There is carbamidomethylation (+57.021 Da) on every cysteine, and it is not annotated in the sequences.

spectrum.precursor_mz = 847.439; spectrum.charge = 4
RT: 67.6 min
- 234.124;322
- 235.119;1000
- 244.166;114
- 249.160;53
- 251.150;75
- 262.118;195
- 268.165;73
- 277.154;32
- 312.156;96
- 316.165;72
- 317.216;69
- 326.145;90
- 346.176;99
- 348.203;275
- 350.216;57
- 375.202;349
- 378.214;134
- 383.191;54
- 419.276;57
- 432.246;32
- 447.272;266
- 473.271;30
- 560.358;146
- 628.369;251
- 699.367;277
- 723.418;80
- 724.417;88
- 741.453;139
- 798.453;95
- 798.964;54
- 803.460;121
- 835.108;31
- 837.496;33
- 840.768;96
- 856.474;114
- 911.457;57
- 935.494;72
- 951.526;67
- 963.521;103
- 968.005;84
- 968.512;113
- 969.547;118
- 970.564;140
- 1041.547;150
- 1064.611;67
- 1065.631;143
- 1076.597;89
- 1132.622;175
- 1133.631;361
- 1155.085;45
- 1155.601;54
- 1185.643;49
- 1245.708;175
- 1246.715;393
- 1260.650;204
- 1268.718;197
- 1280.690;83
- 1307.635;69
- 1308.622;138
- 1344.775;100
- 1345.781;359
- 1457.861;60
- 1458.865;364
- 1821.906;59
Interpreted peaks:
mz,ion
244.166,y2 +PK
473.271,y5 +GAT
699.367,y7 +PE
935.494,y9 +HV
1185.643,y11 +HL
1821.906,y16
911.457,y16++
968.005,y17++ +L
1041.547,y18++ +F
1155.085,y20++ +NL
1260.650,y22++ +PN
840.768,y22+++
262.118,b2 +NF
375.202,b3 +L
1280.690,y12-H2O
234.124,a2
326.145,PNN internal
350.216,LHV internal
383.191,VPEG internal
447.272,LHVP internal
968.512,y17++ isotope
Ranking:
- NFLYSLEPNNLFLEQEHIHLHVPEGATPK, probability 90%
Elemental formula: C156H232N40O45; Matched intensity: 30%; Cleavages seen: 12 of 28; Protein: Lon protease homolog, mitochondrial (Lon, Q7KUT2); Taxon: Drosophila melanogaster; Neutral mass: 3385.727 Da; Residues whose order the peaks leave open: N1-F2, Y4-E7, P8-N9, N10-L11, E14-I18, H19-L20, H21-V22, P23-E24, G25-T27, P28-K29

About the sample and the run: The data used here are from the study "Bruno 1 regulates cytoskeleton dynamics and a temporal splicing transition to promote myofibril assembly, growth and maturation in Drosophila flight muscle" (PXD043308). The sample was prepared from Drosophila melanogaster. Conditions of this sample: material: flight muscle. Peptides were generated by digestion with trypsin. Instrument: Q Exactive HF; fragmentation: HCD.